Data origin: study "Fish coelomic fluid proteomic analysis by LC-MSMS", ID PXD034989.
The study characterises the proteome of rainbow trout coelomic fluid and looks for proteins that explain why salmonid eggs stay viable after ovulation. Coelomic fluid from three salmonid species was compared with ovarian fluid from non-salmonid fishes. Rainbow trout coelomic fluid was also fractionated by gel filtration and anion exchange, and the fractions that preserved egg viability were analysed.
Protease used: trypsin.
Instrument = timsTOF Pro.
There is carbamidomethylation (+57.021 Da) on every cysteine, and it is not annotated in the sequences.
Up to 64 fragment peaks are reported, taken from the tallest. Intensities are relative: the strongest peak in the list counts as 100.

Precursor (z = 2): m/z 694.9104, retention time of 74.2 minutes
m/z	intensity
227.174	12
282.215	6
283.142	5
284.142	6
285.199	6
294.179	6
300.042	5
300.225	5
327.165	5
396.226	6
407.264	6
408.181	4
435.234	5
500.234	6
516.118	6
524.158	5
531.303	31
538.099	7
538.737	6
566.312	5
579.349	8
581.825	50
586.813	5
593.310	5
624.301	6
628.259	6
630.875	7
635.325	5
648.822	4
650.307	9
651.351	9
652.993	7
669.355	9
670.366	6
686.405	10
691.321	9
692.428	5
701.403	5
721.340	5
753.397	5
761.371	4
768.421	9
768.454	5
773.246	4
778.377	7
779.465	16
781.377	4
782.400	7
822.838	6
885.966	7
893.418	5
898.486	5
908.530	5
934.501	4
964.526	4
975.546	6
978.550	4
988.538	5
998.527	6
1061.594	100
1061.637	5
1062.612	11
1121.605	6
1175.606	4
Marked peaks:
* 294.18 = y2
* 579.35 = y5
* 692.43 = y6
* 779.47 = y7
* 1061.59 = y10
* 531.30 = y10++
* 581.83 = y11++
* 227.17 = b2
* 407.26 = b4-H2O
* 978.55 = b10-H2O
* 300.23 = a3
* 686.41 = prec-NH3++
Putative peptide: ILTPGQSLSVVFK
Confidence: 0.99
Elemental formula: C65H109N15O18
Monoisotopic mass: 1387.8075 Da
Mass error: -0.9 ppm
Bond coverage: 6 of 12
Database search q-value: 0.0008
Precursor neutral mass: 1387.806 Da
Order not shown by the fragments: P4-Q6, S9-V11, F12-K13